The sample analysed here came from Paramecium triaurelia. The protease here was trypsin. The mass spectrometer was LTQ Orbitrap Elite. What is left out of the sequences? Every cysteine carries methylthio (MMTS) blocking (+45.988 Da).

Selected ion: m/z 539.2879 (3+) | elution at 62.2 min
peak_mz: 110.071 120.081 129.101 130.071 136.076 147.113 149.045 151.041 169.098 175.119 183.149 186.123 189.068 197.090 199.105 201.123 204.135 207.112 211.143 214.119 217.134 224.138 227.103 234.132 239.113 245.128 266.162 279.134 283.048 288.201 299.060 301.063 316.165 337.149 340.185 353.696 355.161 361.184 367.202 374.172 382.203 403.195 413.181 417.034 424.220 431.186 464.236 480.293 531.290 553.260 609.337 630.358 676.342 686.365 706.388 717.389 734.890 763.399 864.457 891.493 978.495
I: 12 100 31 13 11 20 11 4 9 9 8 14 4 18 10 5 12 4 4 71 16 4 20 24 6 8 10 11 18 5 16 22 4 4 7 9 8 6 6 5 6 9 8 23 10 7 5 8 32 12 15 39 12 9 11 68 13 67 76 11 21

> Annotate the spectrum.
mz,ion
110.071,immonium H
120.081,immonium F
129.101,y1-H2O
136.076,immonium Y
147.113,y1
186.123,y2-H2O
204.135,y2
217.134,a2
245.128,b2
340.185,internal PEI
367.202,y3
374.172,b3
382.203,y7++
424.220,y4
480.293,internal ITHK
553.260,y5
686.365,y12++
706.388,internal PEITHK
734.890,y13++
763.399,y7
891.493,y8

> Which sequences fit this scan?
FPEITHKPIEGYGK
Estimated confidence: 0.99
Not ruled out: none in contention